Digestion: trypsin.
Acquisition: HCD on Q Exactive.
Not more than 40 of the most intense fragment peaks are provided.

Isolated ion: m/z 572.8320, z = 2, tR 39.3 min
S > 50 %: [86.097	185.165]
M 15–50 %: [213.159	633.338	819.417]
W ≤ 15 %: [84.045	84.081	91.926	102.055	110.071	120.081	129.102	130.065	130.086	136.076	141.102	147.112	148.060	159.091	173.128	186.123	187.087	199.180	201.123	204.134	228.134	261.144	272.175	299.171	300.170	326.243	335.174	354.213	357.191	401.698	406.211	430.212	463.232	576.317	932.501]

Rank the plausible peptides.
VIIWGLGAMGK (0.99)

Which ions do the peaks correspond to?
mz,ion
147.112,y1
204.134,y2
335.174,y3
406.211,y4
463.232,y5
576.317,y6
633.338,y7
819.417,y8
932.501,y9
213.159,b2
326.243,b3
129.102,y1-H2O
130.086,y1-NH3
186.123,y2-H2O
401.698,y8-NH3^2
185.165,a2
228.134,int GLG
272.175,int IW-CO
299.171,int GLGA
300.170,int IW
357.191,int IWG
84.081,K-NH3 immonium
86.097,L/I immonium
159.091,W immonium